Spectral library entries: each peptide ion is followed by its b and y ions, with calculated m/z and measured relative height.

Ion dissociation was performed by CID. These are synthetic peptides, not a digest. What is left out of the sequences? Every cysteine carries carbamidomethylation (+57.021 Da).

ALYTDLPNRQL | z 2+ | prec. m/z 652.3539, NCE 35
260.16 20 y2
348.19 50 b3
416.26 40 y3
449.24 50 b4
522.78 30 b9^2
530.30 50 y4
560.29 230 y9^2
564.27 140 b5
586.81 330 b10^2
616.84 10 y10^2
627.36 999 y5
677.35 360 b6
740.44 190 y6
774.40 10 b7
855.47 140 y7
888.45 10 b8
956.52 160 y8
1044.55 80 b9
1119.58 60 y9

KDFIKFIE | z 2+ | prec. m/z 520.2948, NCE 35
148.06 40 y1
244.13 190 b2
252.64 40 b4^2
261.14 400 y2
316.69 30 b5^2
390.23 120 b6^2
391.20 130 b3
398.73 20 y6^2
408.21 110 y3
446.77 999 b7^2
456.25 80 y7^2
504.28 360 b4
536.31 290 y4
632.38 460 b5
649.39 260 y5
779.45 280 b6
796.46 480 y6
892.53 300 b7
911.49 919 y7

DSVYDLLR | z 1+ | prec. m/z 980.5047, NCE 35
302.13 10 b3
401.29 270 y3
465.20 10 b4
516.31 20 y4
580.22 30 b5
679.38 500 y5
693.31 60 b6
778.45 20 y6
806.39 50 b7
865.48 999 y7

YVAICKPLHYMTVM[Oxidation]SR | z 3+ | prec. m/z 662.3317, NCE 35
263.14 100 b2
334.18 70 b3
409.19 10 y3
447.26 20 b4
452.21 10 y7^2
508.25 30 y4
520.74 40 y8^2
541.79 40 b9^2
577.28 10 y9^2
607.29 20 b5
609.30 100 y5
623.33 60 b10^2
625.80 50 y10^2
688.85 20 b11^2
689.85 70 y11^2
735.39 10 b6
740.34 100 y6
769.87 360 y12^2
826.41 210 y13^2
861.93 999 y14^2
903.41 110 y7
905.94 20 b15^2
911.46 20 y15^2
945.52 20 b8
1082.58 10 b9
1250.60 30 y10

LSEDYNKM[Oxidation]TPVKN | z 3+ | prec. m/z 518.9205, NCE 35
201.12 120 b2
229.14 20 y4^2
261.16 20 y2
279.67 10 y5^2
353.18 20 y6^2
417.23 30 y7^2
425.70 30 b7^2
445.19 70 b4
457.28 230 y4
474.25 210 y8^2
499.22 80 b8^2
549.74 120 b9^2
555.78 100 y9^2
558.32 80 y5
598.27 20 b10^2
608.26 30 b5
613.30 180 y10^2
647.80 30 b11^2
677.82 999 y11^2
705.36 40 y6
711.85 230 b12^2
721.34 789 y12^2
722.30 160 b6
850.39 50 b7
1098.48 10 b9
1294.60 10 b11